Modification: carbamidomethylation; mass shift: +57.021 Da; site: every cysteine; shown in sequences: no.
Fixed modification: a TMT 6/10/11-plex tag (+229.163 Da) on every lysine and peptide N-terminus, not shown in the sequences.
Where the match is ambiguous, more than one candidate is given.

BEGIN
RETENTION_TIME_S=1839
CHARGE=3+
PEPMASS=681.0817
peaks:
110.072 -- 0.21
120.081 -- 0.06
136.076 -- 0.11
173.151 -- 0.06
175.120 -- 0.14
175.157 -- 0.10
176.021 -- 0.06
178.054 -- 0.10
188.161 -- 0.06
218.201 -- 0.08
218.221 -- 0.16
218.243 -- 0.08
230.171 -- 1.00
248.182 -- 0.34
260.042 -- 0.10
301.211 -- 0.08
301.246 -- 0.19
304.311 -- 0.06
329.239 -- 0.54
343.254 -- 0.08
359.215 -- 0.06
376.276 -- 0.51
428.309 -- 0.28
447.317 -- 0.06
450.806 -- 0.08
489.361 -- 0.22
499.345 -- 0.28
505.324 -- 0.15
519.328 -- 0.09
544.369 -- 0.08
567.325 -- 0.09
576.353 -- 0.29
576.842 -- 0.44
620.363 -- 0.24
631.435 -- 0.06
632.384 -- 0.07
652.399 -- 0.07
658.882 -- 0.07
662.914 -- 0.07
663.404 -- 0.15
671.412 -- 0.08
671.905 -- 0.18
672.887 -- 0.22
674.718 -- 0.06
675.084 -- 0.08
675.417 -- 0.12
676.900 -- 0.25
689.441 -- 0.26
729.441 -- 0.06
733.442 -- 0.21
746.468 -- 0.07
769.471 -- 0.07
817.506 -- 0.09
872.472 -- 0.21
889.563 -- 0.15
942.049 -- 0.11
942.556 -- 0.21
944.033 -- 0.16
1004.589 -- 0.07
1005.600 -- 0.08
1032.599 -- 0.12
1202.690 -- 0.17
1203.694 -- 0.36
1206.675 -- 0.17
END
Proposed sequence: LKAEHDSILAEK, 0.99
Modified residues: only the fixed ones
Chemical formula: C83[13C]12H160N19[15N]3O26
Calculated mass: 2040.2188 Da
Error: +2.2 ppm
Matched intensity: 41%
Protein: Threonine--tRNA ligase 1, cytoplasmic (Tars1, Q5XHY5)
Residues: 36-47
Measured neutral mass: 2040.223 Da
Ion assignments: Imm-H at 110.072; intact tag at 230.171; b(1) at 343.254; y(1) at 376.276; b(4)++ at 450.806; y(2) at 505.324; b(5)++ at 519.328; y(3) at 576.353; b(6)++ at 576.842; b(7)++ at 620.363; precursor-H2O+++ at 675.084; precursor-H2O+++ M+1 at 675.417; b(8)++ at 676.900; y(4) at 689.441; b(9)++ at 733.442; y(6) at 889.563; y(7) at 1004.589; y(7) M+1 at 1005.600

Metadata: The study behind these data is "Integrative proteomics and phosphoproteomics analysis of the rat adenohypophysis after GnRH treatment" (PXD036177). The sample material stems from Rattus norvegicus. Conditions of this sample: material: adenohypophysis; multiplexed conditions: negative control and GnRH (gonadorelin) treated. The proteins underwent trypsin digestion. Spectra were recorded on Q Exactive HF using HCD fragmentation.